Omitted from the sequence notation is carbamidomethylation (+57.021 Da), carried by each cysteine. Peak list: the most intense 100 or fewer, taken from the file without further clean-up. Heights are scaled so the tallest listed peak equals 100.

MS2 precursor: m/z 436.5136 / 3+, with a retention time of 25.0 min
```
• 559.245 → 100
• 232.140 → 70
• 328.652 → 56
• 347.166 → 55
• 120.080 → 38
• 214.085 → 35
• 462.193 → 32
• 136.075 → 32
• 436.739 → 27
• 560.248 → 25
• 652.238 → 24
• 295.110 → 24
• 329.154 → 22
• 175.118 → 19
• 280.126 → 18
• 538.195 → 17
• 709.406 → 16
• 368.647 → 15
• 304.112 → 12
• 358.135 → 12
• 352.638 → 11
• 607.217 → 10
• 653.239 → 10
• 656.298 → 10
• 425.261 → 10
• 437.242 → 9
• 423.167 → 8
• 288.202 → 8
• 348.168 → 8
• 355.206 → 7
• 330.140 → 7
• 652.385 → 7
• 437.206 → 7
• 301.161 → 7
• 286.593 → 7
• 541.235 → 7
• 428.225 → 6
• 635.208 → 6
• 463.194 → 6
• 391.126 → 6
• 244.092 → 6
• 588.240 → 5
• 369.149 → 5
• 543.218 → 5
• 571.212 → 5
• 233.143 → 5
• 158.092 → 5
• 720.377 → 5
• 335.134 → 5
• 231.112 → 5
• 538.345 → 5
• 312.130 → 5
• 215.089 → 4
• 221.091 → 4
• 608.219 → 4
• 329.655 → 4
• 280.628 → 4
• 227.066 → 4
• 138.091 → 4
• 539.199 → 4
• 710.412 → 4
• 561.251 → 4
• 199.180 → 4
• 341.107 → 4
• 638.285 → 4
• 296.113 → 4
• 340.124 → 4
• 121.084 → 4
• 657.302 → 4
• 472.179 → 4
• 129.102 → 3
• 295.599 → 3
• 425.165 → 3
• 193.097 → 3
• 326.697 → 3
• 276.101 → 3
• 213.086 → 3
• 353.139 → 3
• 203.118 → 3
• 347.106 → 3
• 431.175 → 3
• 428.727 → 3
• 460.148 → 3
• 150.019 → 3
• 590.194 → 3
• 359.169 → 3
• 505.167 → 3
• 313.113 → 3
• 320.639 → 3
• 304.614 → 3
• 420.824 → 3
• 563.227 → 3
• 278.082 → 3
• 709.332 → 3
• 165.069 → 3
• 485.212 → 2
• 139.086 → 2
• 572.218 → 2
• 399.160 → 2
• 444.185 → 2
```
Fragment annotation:
* 175.118 = y1+
* 232.140 = y2+
* 347.166 = y3+
* 462.193 = y4+
* 559.245 = y5+
* 280.126 = y5++
* 656.298 = y6+
* 328.652 = y6++
* 295.110 = b2+
* 423.167 = b3+
* 538.195 = b4+
* 652.238 = b5+
* 158.092 = y1-NH3+
* 329.154 = y3-H2O+
* 330.140 = y3-NH3+
* 444.185 = y4-H2O+
* 541.235 = y5-H2O+
* 638.285 = y6-H2O+
* 231.112 = b2-CH4SO+
* 359.169 = b3-CH4SO+
* 588.240 = b5-CH4SO+
* 635.208 = b5-NH3+
* 213.086 = int. PD
* 244.092 = int. QD
* 276.101 = int. M(ox)Q
* 358.135 = int. QDN
* 391.126 = int. M(ox)QD
* 425.165 = int. PPDN(deam)
* 505.167 = int. M(ox)QDN
* 120.080 = immonium F
* 121.084 = immonium F 13C
* 233.143 = y2+ 13C
* 280.628 = y5++ 13C
* 296.113 = b2+ 13C
* 348.168 = y3+ 13C
* 463.194 = y4+ 13C
* 539.199 = b4+ 13C
* 560.248 = y5+ 13C
* 561.251 = y5+ 13C2
* 653.239 = b5+ 13C
* 657.302 = y6+ 13C
Candidate sequences: {"FM(ox)QDNPPDN(deam)GR": "99%"}
Modified residues: oxidation on M2 and deamidation on N9 | Molecular formula: C53H78N16O21S | Calculated mass: 1306.5248 Da | Precursor mass error: -4.5 ppm | Matched intensity: 64% | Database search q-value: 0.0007 | Protein's organism: Nitrososphaera viennensis | Stretches of unproven order: F1-M2

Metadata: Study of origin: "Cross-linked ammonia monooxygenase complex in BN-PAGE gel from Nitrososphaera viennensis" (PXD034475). Species: Nitrososphaera viennensis EN76. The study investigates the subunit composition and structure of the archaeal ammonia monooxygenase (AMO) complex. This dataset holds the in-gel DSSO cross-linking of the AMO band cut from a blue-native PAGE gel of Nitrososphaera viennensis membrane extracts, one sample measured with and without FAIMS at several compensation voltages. Recorded for this sample: strain: EN76; material: membrane protein complex (ammonia monooxygenase band); treatment: DSSO cross-linking; medium: freshwater medium with ammonium chloride and pyruvate, continuous culture; extract: DDM membrane extract, BN-PAGE band 7. Peptides were produced with trypsin as the protease. Instrument and fragmentation method: Q Exactive HF, HCD.